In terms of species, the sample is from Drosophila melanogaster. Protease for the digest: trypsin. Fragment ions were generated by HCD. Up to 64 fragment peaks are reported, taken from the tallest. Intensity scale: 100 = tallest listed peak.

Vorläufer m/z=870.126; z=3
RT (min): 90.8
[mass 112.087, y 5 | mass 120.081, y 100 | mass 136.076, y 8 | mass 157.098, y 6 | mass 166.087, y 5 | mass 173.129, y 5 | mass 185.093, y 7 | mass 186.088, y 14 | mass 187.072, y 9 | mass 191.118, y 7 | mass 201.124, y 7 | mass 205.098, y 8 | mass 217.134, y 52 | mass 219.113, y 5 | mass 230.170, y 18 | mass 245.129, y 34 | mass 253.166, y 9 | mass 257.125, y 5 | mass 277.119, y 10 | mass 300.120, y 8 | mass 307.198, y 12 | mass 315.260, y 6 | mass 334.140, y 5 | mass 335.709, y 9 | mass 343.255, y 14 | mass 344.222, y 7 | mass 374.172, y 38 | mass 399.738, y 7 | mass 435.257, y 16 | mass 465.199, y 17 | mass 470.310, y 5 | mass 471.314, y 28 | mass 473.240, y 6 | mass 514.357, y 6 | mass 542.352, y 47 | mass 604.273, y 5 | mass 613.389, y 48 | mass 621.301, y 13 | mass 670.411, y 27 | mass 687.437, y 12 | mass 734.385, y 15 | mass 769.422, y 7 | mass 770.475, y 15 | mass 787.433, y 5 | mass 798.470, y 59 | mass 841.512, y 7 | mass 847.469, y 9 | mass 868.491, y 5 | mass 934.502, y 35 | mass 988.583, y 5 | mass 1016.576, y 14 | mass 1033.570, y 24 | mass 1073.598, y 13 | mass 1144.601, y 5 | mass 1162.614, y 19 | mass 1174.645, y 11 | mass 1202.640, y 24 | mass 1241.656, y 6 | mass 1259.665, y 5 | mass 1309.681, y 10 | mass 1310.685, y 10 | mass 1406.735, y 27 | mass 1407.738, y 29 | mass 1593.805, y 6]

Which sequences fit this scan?
[TMT6plex]-LQAAGQAFGEPFEVSILRPSDF
Probability correct: 99%
Could also be: none found

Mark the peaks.
* 166.087 = y(1) +F
* 465.199 = y(4) +PSD
* 621.301 = y(5) +R
* 734.385 = y(6) +L
* 847.469 = y(7) +I
* 934.502 = y(8) +S
* 1033.570 = y(9) +V
* 1162.614 = y(10) +E
* 1309.681 = y(11) +F
* 1406.735 = y(12) +P
* 343.255 = b(1) +[TMT6plex]-L
* 471.314 = b(2) +Q
* 542.352 = b(3) +A
* 613.389 = b(4) +A
* 670.411 = b(5) +G
* 798.470 = b(6) +Q
* 1016.576 = b(8) +AF
* 1073.598 = b(9) +G
* 1202.640 = b(10) +E
* 604.273 = y(5)-NH3
* 1144.601 = y(10)-H2O
* 315.260 = a(1)
* 514.357 = a(3)
* 770.475 = a(6)
* 988.583 = a(8)
* 1174.645 = a(10)
* 157.098 = internal PS-CO
* 173.129 = internal SI-CO
* 185.093 = internal PS
* 186.088 = internal GQ
* 187.072 = internal GE
* 191.118 = internal AF-CO
* 201.124 = internal SI
* 205.098 = internal FG
* 217.134 = internal PF-CO
* 219.113 = internal AF
* 245.129 = internal PF
* 257.125 = internal AGQ
* 277.119 = internal FE
* 300.120 = internal PSD
* 334.140 = internal FGE
* 374.172 = internal EPF
* 470.310 = internal SILR
* 473.240 = internal PFEV
* 112.087 = immonium R-NH3
* 120.081 = immonium F
* 230.170 = cleaved tag
* 1310.685 = y(11) M+1
* 1407.738 = y(12) M+1

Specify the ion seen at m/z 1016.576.
m/z 1016.576 = b(8); the first 8 residues (LQAAGQAF), charge 1+.

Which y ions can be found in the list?
y1, y4, y5, y6, y7, y8, y9, y10, y11 and y12.

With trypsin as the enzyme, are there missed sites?
Zero.